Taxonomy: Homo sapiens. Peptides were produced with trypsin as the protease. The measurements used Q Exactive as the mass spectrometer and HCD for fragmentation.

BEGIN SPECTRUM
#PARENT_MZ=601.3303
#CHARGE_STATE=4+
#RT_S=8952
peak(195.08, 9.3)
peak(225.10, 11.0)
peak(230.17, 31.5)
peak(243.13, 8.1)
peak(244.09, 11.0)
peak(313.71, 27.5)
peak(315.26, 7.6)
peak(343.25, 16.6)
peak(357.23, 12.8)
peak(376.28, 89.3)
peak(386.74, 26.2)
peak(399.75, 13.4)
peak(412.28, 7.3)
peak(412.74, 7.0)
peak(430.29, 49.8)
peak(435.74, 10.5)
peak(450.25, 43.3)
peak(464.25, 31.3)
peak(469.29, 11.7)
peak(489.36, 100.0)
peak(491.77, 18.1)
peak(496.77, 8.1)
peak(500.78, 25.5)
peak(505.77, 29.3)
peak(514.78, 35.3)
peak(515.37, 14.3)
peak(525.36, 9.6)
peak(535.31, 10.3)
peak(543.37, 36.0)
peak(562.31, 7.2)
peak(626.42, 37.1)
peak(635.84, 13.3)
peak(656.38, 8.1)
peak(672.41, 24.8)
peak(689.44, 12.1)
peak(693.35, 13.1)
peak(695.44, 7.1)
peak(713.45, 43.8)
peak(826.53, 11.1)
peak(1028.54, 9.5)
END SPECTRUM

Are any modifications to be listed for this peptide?
Reportable modification: yes; a TMT 6/10/11-plex tag on the N-terminus, oxidation on M5 and a TMT 6/10/11-plex tag on K17.

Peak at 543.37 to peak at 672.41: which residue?
For a gap of 129.04, the match is glutamate (E), with residue mass 129.04.

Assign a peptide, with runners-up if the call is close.
[+229.1629]-ISIEM[+15.9949]NGTLEDQLSHLK[+229.1629] (99%)

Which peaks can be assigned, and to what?
225.10 internal SH
230.17 intact tag
243.13 internal IE
244.09 internal DQ
313.71 y3^2+
315.26 a1
343.25 b1
357.23 y4^2+
376.28 y1
412.28 b2-18
430.29 b2
469.29 y6-17^2+
489.36 y2
515.37 a3
525.36 b3-18
535.31 y7^2+
543.37 b3
626.42 y3
656.38 y9^2+
672.41 b4
695.44 y4-18
713.45 y4
826.53 y5

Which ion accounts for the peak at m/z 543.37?
m/z 543.37 represents b3, namely the first 3 residues (ISI), charge 1+.

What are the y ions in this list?
y1, y2, y3, y4, y5, y7 and y9.

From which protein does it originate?
Alpha-actinin-4 (ACTN4, O43707), residues 675 to 691.